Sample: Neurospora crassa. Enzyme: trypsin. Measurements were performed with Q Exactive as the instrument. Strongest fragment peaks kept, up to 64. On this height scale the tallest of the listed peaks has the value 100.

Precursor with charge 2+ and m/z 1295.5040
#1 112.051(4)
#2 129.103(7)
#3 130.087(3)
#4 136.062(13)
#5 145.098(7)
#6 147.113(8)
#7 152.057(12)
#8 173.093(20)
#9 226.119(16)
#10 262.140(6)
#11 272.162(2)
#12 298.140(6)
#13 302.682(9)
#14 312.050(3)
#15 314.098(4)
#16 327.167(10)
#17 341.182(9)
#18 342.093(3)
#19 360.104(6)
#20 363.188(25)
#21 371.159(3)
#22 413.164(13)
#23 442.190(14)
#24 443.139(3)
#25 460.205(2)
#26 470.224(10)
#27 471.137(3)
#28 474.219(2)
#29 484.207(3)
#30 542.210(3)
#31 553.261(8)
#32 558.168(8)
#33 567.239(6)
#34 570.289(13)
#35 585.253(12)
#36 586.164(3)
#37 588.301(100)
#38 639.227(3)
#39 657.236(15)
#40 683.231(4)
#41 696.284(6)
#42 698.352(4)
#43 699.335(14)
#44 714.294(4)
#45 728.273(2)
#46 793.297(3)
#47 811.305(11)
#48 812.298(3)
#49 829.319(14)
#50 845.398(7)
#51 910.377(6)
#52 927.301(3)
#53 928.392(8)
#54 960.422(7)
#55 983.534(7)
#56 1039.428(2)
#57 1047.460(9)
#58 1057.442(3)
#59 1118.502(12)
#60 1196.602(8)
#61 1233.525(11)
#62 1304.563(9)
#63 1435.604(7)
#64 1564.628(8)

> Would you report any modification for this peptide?
Yes, specifically phosphorylation on S4.

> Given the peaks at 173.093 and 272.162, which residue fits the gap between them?
Here the gap is 99.069, a match for valine (V) with its residue mass of 99.068.

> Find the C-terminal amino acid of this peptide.
Lysine, written K.

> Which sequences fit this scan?
TAVS[Phospho]EDEDVEMADASDEQPQTDK - 99%

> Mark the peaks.
588.301 [y5+] | 363.188 [y3+] | 173.093 [b2+] | 226.119 [int. QP] | 699.335 [y6-NH3+] | 829.319 [b8-H3PO4+] | 570.289 [y5-H2O+] | 585.253 [b6-H3PO4+] | 1118.502 [y10+] | 1233.525 [y11+] | 470.224 [b5-H3PO4+] | 327.167 [int. PQT] | 341.182 [b4-H3PO4+] | 1047.460 [y9+] | 1304.563 [y12+] | 147.113 [y1+] | 928.392 [b9-H3PO4+] | 845.398 [y7+] | 960.422 [y8+] | 129.103 [y1-H2O+] | 1435.604 [y13+] | 145.098 [a2+] | 360.104 [int. DED] | 262.140 [y2+] | 714.294 [b7-H3PO4+] | 683.231 [b6+] | 698.352 [y6-H2O+] | 130.087 [y1-NH3+] | 1057.442 [b10-H3PO4+] | 342.093 [int. DED-H2O] | 927.301 [b8+] | 272.162 [b3+] | 474.219 [y4-NH3+]

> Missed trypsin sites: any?
It has none.